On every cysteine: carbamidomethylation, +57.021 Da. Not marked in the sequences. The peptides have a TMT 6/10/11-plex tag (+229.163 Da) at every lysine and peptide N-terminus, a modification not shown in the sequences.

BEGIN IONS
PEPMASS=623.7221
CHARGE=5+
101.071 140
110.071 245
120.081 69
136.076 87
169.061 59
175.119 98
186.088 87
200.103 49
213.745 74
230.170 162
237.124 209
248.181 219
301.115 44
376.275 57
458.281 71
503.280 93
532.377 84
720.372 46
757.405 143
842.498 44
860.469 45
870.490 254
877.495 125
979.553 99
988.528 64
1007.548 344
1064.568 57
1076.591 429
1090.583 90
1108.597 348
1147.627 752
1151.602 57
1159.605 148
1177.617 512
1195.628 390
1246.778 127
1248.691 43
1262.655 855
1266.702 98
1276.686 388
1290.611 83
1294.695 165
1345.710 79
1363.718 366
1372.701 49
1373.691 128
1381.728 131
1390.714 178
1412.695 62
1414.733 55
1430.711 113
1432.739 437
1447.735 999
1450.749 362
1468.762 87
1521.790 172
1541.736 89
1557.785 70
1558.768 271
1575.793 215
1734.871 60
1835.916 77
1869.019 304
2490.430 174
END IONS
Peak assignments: {"y1 +R": 175.119, "y2 +K": 532.377, "y5 +SEE": 877.495, "y6 2+ +Q": 503.280, "y7 +A": 1076.591, "y8 +A": 1147.627, "y9 +D": 1262.655, "y10 +Q": 1390.714, "y11 +G": 1447.735, "y12 +Q": 1575.793, "b2 +LD": 458.281, "b5 +QGN": 757.405, "b6 +L": 870.490, "b7 +H": 1007.548, "b8 +T": 1108.597, "b9 +S": 1195.628, "b10 +V": 1294.695, "b11 +S": 1381.728, "b12 +S": 1468.762, "y5-NH3": 860.469, "y6-NH3": 988.528, "y10-H2O": 1372.701, "y10-NH3": 1373.691, "y11-NH3": 1430.711, "y12-H2O": 1557.785, "y12-NH3": 1558.768, "b8-H2O": 1090.583, "b9-H2O": 1177.617, "b10-H2O": 1276.686, "b11-H2O": 1363.718, "b12-H2O": 1450.749, "b13-H2O": 1521.790, "b16-NH3": 1835.916, "a6": 842.498, "a7": 979.553, "a10": 1266.702, "int QG": 186.088, "int AQ": 200.103, "int DQG": 301.115, "immonium Q": 101.071, "immonium H": 110.071, "intact tag": 230.170}
Ranking: {"LDQGNLHTSVSSAQGQDAAQSEEKR": 0.99}
Modifications: only the fixed ones
Theoretical neutral mass: 3113.5743 Da
Error: -0.1 ppm
Matched intensity: 78%
Cleavages seen: 19 of 24
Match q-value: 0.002
From protein: Cornulin (CRNN, Q9UBG3)
Species: Homo sapiens
Measured neutral mass: 3113.574 Da

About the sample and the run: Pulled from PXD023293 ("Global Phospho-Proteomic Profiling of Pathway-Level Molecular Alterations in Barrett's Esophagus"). The sample originates from Homo sapiens. Recorded for this sample: material: esophageal biopsy; multiplexed: Barrett's esophagus, paired adjacent normal and non-Barrett's control biopsies. Peptides were generated by digestion with trypsin. Data acquired on Q Exactive HF-X. These are deconvoluted peaks, so an ion of higher charge, the precursor included, can appear at its 1+ m/z.